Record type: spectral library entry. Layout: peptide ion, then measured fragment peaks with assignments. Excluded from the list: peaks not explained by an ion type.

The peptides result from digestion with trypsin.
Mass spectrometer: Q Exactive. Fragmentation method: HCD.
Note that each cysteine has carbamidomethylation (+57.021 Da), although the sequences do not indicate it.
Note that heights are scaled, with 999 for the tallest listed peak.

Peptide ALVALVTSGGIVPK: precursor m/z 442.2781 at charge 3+
129.10 379 y1-H2O
130.09 231 y1-NH3
143.12 190 internal VA-CO
145.06 68 internal SG
147.11 264 y1
157.13 875 a2
171.11 354 internal VA
173.13 35 internal VT-CO
183.11 106 internal VT-H2O
185.13 521 b2
185.16 123 internal LV-CO
197.13 74 internal VP
201.12 113 internal VT
213.16 87 internal LV
226.15 128 y2-H2O
228.13 150 internal GGI
244.17 999 y2
284.20 530 b3
315.17 139 internal SGGI
343.23 154 y3
355.23 319 b4
367.23 76 internal GIVP
440.32 92 a5
468.32 131 b5
513.34 105 y5
570.36 220 y6
657.39 243 y7
758.44 172 y8
Confidence: near certain, 99%

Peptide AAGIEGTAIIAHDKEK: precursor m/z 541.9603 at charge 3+
115.09 999 a2
129.10 565 y1-H2O
130.09 227 y1-NH3
143.08 883 b2
147.11 422 y1
200.10 685 b3
212.10 239 internal GTA-H2O
230.11 163 internal GTA
258.14 193 y2-H2O
270.11 219 internal EGT-H2O
276.16 181 y2
288.12 144 internal EGT
343.20 120 internal GTAI
404.25 232 y3
512.79 183 y9 2+
519.28 270 y4
591.83 464 y11 2+
647.34 379 y12-H2O 2+
727.37 821 y6
741.40 218 y14 2+
840.46 936 y7
953.54 409 y8
1024.58 346 y9
1182.65 200 y11
Confidence: near certain, 99%

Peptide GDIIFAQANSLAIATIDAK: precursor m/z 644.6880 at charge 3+
147.11 208 y1
157.13 183 internal LA-CO
173.06 84 b2
173.09 75 internal AT
185.13 153 internal LA
191.12 110 internal FA-CO
199.18 153 internal II-CO
200.10 291 internal AQ
200.14 112 y2-H2O
201.12 216 y2-NH3
218.15 440 y2
219.11 121 internal FA
227.18 93 internal II
229.12 100 internal DI
233.17 139 internal IF-CO
258.14 169 a3
261.16 77 internal IF
271.14 134 internal AQA
286.14 999 b3
315.17 92 y3-H2O
330.17 119 internal TID
333.18 410 y3
347.17 181 internal FAQ
357.21 117 y7-H2O 2+
371.23 91 a4
399.22 202 b4
401.20 98 internal ATID
418.21 112 internal FAQA
446.26 160 y4
546.29 92 b5
547.31 457 y5
617.33 79 b6
618.35 905 y6
731.43 474 y7
802.47 622 y8
915.55 155 y9
1002.58 100 y10
1116.62 144 y11
1187.67 140 y12
Confidence: near certain, 99%